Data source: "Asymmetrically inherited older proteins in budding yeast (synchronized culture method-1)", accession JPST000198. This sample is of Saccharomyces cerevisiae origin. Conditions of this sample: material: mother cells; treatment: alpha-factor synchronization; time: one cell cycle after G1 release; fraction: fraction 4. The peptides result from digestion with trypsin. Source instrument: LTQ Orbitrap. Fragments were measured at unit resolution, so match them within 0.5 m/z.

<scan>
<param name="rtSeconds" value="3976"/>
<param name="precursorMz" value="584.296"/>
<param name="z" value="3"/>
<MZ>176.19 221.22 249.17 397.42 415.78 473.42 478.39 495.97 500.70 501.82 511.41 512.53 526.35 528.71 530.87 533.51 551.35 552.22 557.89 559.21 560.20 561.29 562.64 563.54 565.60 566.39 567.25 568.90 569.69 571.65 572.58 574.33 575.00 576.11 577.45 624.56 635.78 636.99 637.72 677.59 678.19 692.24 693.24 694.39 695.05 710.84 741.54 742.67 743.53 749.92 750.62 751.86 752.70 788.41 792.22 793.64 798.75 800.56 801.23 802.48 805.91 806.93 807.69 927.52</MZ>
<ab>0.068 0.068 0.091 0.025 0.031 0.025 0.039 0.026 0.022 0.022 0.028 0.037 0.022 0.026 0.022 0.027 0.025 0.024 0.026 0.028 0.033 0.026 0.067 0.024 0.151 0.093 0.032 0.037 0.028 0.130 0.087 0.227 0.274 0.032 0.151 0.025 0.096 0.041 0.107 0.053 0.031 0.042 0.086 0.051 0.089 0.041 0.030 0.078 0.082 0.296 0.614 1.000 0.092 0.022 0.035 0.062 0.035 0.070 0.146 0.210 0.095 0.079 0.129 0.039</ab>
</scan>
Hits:
* FTNDVNDDSLNIIHK(+6) [near certain, 99%]
Formula: C69[13C]6H117N21O27 | Calculated monoisotopic mass: 1749.8629 Da | Explained intensity: 32% | Cleavages seen: 9 of 14 | Source protein: Type 2A phosphatase activator TIP41 (TIP41, Q12199) | Position in protein: 188-202 | Species: Saccharomyces cerevisiae | Precursor neutral mass: 1749.866 Da
Assignments: 221.22 (a(2)) | 249.17 (b(2)) | 415.78 (y(7)(2+)) | 473.42 (y(8)(2+)) | 530.87 (y(9)(2+)) | 577.45 (b(5)) | 637.72 (y(11)(2+)) | 695.05 (y(12)(2+)) | 743.53 (y(6)) | 751.86 (y(13)(2+)) | 802.48 (y(14)(2+))